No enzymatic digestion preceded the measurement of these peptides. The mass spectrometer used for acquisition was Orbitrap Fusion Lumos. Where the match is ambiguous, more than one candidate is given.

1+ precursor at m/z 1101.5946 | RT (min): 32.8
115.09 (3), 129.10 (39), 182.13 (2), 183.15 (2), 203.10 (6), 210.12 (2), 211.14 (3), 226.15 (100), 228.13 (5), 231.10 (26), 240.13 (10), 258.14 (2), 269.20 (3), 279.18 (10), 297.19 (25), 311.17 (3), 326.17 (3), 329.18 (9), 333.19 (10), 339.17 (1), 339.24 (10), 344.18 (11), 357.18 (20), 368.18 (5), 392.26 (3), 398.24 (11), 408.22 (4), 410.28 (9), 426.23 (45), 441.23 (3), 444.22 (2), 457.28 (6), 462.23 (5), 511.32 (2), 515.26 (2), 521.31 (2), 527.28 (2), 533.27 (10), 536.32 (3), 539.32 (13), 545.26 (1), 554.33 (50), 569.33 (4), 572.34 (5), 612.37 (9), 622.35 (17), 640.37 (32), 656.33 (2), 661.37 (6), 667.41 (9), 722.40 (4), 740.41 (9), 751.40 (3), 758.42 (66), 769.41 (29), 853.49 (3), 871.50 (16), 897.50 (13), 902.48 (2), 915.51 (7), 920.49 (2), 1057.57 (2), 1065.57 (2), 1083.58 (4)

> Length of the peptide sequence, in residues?
Peptide length = 9 residues.

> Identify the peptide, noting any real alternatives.
TELPKAEKW [almost certain, 99%]

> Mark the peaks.
a2 at 203.10, b2 at 231.10, int PKA at 297.19, int KAE-H2O at 311.17, int KAE at 329.18, y2 at 333.19, int LPK at 339.24, b3 at 344.18, int LPKA at 410.28, int PKAE at 426.23, b4 at 441.23, y3-H2O at 444.22, int KAEK at 457.28, y3 at 462.23, y4-H2O at 515.26, y4 at 533.27, int PKAEK at 554.33, b5 at 569.33, a6 at 612.37, b6-H2O at 622.35, b6 at 640.37, y5 at 661.37, y6-H2O at 740.41, b7-H2O at 751.40, y6 at 758.42, b7 at 769.41, y7-H2O at 853.49, y7 at 871.50, b8 at 897.50, parent-H2O at 1083.58

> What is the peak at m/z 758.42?
That peak, m/z 758.42, is y6: the last 6 residues (PKAEKW), charge 1+.

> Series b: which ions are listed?
b2, b3, b4, b5, b6, b7 and b8.

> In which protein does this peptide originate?
Pre-mRNA-splicing factor ISY1 homolog (ISY1, Q9ULR0), residues 37 to 45.